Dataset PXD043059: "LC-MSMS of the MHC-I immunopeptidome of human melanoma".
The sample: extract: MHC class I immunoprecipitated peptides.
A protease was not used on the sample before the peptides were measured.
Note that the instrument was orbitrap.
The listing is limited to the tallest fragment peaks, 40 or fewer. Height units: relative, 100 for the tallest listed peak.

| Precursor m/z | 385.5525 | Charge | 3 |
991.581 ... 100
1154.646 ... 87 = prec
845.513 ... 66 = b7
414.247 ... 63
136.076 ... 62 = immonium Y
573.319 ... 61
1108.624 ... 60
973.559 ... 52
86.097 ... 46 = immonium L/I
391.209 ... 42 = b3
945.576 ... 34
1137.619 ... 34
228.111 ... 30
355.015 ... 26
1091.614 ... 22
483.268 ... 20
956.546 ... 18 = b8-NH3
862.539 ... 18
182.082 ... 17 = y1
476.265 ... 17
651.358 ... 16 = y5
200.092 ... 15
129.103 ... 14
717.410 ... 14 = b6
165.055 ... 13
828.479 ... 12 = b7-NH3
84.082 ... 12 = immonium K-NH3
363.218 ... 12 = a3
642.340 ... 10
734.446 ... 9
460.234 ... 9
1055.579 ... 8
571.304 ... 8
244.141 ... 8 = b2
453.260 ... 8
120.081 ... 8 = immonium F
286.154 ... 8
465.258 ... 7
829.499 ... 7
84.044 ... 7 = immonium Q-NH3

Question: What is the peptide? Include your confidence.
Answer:
* RSFLGRKQY	near certain

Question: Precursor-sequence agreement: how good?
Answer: The expected m/z is 385.5525, making the error 0.0 ppm.

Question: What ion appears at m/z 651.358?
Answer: The ion y5 gives the peak at m/z 651.358; it corresponds to the last 5 residues (GRKQY), charge 1+.